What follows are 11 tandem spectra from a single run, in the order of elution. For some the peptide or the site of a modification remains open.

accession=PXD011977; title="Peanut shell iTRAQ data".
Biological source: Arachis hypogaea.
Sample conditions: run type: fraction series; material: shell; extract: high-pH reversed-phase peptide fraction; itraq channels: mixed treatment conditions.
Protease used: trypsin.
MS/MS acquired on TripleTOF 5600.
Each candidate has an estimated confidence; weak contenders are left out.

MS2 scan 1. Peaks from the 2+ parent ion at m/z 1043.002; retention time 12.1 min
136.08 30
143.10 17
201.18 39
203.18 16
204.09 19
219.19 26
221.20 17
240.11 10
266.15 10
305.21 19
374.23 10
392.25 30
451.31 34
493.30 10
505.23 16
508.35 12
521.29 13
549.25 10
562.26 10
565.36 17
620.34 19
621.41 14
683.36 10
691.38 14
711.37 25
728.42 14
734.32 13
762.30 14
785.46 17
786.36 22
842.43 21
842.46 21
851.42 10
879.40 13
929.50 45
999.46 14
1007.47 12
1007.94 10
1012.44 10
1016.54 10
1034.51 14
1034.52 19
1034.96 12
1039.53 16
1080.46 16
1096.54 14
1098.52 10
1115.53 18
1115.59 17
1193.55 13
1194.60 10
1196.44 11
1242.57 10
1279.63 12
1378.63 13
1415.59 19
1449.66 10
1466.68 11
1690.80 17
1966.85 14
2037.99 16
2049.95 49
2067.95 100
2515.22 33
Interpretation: not identified

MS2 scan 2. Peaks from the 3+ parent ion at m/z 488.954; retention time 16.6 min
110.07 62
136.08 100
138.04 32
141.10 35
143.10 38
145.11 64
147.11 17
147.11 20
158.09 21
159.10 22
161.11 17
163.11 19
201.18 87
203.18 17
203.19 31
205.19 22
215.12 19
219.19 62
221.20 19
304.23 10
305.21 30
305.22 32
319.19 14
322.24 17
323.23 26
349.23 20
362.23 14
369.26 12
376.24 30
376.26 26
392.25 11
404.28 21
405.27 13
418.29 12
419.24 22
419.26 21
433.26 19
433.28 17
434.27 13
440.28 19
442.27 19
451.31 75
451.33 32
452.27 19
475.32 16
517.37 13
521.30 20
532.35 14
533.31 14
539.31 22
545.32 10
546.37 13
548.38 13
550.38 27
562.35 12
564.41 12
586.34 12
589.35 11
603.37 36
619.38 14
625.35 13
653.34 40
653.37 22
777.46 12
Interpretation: none found

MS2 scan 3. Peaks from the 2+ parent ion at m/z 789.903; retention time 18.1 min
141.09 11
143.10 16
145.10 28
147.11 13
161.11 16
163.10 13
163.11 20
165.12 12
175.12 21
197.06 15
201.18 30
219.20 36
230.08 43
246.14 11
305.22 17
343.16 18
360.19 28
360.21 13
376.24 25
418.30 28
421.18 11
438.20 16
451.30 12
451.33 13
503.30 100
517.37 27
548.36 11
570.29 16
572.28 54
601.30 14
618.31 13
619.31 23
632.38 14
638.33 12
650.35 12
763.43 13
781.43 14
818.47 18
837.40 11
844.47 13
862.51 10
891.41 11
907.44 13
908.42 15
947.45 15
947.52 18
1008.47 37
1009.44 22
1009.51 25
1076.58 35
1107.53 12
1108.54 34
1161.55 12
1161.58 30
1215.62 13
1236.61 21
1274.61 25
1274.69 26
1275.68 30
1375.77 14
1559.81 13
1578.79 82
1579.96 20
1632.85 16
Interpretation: no peptide assigned

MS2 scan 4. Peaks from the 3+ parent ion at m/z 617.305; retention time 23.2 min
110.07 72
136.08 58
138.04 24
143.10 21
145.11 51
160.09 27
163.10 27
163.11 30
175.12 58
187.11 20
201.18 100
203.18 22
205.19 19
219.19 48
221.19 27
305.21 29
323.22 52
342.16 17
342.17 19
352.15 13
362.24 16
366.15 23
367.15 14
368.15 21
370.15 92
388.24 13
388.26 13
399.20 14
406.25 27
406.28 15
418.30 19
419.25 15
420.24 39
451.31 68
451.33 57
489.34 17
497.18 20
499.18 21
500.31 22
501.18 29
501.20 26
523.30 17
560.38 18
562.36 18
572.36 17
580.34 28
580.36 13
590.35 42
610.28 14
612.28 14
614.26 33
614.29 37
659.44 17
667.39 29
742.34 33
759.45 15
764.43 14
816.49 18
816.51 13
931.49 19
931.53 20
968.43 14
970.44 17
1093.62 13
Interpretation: unassigned

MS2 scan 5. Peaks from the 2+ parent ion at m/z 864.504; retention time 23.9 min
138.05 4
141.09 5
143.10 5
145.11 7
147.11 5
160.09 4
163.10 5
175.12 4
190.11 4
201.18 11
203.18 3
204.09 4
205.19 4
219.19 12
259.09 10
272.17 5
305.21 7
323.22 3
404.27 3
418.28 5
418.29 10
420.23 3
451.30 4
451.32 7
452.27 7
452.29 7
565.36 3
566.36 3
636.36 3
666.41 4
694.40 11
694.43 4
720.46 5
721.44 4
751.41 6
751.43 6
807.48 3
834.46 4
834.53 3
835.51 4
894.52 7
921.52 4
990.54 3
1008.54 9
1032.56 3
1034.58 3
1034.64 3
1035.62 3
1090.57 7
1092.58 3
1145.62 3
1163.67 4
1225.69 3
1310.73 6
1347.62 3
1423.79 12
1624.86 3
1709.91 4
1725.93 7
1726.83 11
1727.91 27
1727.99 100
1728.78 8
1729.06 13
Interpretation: (itraq8)-IFEISPSAQK(itraq8)
Confidence: 65%
Also possible: -
Fragment ions:
138.05 4 ?
141.09 5 ?
143.10 5 ?
145.11 7 ?
147.11 5 ?
160.09 4 ?
163.10 5 ?
175.12 4 ?
190.11 4 ?
201.18 11 ?
203.18 3 ?
204.09 4 ?
205.19 4 ?
219.19 12 ?
259.09 10 ?
272.17 5 ?
305.21 7 ?
323.22 3 ?
404.27 3 ?
418.28 5 ?
418.29 10 b(1)
420.23 3 ?
451.30 4 ?
451.32 7 y(1)
452.27 7 y(6)-H2O²⁺
452.29 7 ?
565.36 3 b(2)
566.36 3 ?
636.36 3 ?
666.41 4 a(3)
694.40 11 b(3)
694.43 4 ?
720.46 5 ?
721.44 4 ?
751.41 6 ?
751.43 6 ?
807.48 3 b(4)
834.46 4 ?
834.53 3 ?
835.51 4 ?
894.52 7 b(5)
921.52 4 y(6)
990.54 3 ?
1008.54 9 ?
1032.56 3 ?
1034.58 3 ?
1034.64 3 ?
1035.62 3 ?
1090.57 7 ?
1092.58 3 ?
1145.62 3 y(8)-H2O
1163.67 4 y(8)
1225.69 3 ?
1310.73 6 y(9)
1347.62 3 ?
1423.79 12 ?
1624.86 3 ?
1709.91 4 ?
1725.93 7 ?
1726.83 11 ?
1727.91 27 ?
1727.99 100 prec
1728.78 8 ?
1729.06 13 ?

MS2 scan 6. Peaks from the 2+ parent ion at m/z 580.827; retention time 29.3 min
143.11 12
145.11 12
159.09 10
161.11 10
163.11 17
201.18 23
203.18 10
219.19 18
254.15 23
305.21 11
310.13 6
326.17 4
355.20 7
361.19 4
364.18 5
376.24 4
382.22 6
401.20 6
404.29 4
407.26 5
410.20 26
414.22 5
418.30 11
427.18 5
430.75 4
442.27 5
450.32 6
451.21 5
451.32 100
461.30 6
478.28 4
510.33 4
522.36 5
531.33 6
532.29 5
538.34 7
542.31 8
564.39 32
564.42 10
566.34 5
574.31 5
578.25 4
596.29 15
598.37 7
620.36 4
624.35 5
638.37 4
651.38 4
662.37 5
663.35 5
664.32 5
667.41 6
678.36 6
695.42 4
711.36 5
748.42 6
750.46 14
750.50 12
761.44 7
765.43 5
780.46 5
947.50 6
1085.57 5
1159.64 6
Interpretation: unidentified

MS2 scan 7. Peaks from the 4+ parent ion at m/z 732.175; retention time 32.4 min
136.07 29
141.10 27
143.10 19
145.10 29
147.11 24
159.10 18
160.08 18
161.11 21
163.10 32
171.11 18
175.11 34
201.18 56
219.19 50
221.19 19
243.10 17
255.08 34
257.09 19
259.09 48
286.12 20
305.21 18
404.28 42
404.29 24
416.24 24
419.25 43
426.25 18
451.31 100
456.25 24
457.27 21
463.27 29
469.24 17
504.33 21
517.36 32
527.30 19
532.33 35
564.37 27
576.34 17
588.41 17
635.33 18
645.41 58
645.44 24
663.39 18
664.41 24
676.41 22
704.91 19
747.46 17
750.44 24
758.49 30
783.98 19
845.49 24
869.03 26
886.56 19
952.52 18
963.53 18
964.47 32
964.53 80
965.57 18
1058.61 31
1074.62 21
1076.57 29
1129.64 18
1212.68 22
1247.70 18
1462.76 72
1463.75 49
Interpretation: unknown

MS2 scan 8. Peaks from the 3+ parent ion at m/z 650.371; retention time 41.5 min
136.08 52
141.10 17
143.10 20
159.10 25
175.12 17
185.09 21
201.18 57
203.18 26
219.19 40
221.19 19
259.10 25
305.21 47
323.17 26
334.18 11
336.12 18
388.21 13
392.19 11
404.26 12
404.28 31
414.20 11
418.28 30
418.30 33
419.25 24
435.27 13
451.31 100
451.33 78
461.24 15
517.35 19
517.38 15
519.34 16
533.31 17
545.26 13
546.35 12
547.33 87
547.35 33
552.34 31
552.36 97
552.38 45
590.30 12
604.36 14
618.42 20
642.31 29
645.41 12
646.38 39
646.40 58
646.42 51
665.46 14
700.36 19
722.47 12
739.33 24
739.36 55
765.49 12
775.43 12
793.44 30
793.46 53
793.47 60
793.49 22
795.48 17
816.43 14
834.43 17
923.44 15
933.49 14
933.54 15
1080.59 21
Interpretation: (itraq8)-VEATEVFFAVTK(itraq8)
Confidence: 60%
Also possible: -
Fragment ions:
136.08 52 ?
141.10 17 ?
143.10 20 ?
159.10 25 ?
175.12 17 ?
185.09 21 ?
201.18 57 ?
203.18 26 ?
219.19 40 ?
221.19 19 ?
259.10 25 ?
305.21 47 ?
323.17 26 ?
334.18 11 ?
336.12 18 ?
388.21 13 ?
392.19 11 ?
404.26 12 ?
404.28 31 b(1)
414.20 11 ?
418.28 30 ?
418.30 33 ?
419.25 24 ?
435.27 13 y(5)²⁺
451.31 100 ?
451.33 78 y(1)
461.24 15 ?
517.35 19 ?
517.38 15 ?
519.34 16 ?
533.31 17 ?
545.26 13 ?
546.35 12 ?
547.33 87 ?
547.35 33 ?
552.34 31 ?
552.36 97 y(2)
552.38 45 ?
590.30 12 ?
604.36 14 b(3)
618.42 20 ?
642.31 29 ?
645.41 12 ?
646.38 39 ?
646.40 58 ?
646.42 51 ?
665.46 14 ?
700.36 19 ?
722.47 12 y(4)
739.33 24 ?
739.36 55 ?
765.49 12 ?
775.43 12 ?
793.44 30 ?
793.46 53 ?
793.47 60 ?
793.49 22 ?
795.48 17 ?
816.43 14 b(5)-H2O
834.43 17 ?
923.44 15 ?
933.49 14 ?
933.54 15 ?
1080.59 21 b(7)

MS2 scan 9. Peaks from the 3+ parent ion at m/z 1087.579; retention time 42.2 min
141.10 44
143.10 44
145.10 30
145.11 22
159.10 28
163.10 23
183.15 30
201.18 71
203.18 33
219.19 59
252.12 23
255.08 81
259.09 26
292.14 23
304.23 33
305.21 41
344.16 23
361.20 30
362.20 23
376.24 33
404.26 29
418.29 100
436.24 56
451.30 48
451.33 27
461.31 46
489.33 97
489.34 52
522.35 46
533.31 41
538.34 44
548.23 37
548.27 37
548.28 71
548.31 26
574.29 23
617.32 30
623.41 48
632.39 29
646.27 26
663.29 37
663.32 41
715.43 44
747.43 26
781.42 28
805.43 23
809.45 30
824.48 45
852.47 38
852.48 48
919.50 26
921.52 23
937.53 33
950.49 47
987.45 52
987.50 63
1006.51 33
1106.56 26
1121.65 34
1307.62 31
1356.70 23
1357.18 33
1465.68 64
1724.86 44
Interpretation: none found

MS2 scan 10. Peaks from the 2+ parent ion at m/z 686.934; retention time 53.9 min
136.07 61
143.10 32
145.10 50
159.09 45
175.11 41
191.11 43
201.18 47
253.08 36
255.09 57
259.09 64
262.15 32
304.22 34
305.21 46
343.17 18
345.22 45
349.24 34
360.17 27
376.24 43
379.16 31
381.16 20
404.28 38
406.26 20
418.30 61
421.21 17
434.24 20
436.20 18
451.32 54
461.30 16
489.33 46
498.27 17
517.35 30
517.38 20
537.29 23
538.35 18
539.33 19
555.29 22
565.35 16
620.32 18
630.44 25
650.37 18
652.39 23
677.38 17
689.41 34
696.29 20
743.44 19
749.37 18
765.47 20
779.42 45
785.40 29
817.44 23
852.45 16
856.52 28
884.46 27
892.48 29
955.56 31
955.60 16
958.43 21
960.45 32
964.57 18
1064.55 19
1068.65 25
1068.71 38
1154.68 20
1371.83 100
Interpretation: (itraq8)-LVLLVADGLR
Confidence: 55%
Also possible: -
Fragment ions:
136.07 61 ?
143.10 32 ?
145.10 50 ?
159.09 45 ?
175.11 41 ?
191.11 43 ?
201.18 47 ?
253.08 36 ?
255.09 57 ?
259.09 64 ?
262.15 32 ?
304.22 34 ?
305.21 46 ?
343.17 18 ?
345.22 45 y(3)
349.24 34 ?
360.17 27 ?
376.24 43 ?
379.16 31 ?
381.16 20 ?
404.28 38 ?
406.26 20 ?
418.30 61 b(1)
421.21 17 ?
434.24 20 ?
436.20 18 ?
451.32 54 ?
461.30 16 ?
489.33 46 ?
498.27 17 ?
517.35 30 ?
517.38 20 ?
537.29 23 ?
538.35 18 ?
539.33 19 ?
555.29 22 ?
565.35 16 ?
620.32 18 ?
630.44 25 b(3)
650.37 18 ?
652.39 23 ?
677.38 17 ?
689.41 34 ?
696.29 20 ?
743.44 19 y(7)
749.37 18 ?
765.47 20 ?
779.42 45 ?
785.40 29 ?
817.44 23 ?
852.45 16 ?
856.52 28 y(8)
884.46 27 ?
892.48 29 ?
955.56 31 ?
955.60 16 y(9)
958.43 21 ?
960.45 32 ?
964.57 18 ?
1064.55 19 ?
1068.65 25 ?
1068.71 38 ?
1154.68 20 ?
1371.83 100 ?

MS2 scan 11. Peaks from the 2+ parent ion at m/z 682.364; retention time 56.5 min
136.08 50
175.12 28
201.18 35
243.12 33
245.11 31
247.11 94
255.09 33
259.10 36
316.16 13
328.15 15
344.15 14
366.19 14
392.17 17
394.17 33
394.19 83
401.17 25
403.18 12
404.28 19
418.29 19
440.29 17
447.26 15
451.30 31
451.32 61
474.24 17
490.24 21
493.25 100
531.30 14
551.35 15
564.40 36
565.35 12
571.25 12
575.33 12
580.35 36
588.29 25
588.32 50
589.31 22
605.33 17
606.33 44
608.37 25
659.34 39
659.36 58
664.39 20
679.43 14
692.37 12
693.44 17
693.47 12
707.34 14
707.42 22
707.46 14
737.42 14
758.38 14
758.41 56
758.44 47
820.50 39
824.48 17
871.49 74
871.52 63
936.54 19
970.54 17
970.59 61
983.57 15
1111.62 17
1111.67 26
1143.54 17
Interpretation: unknown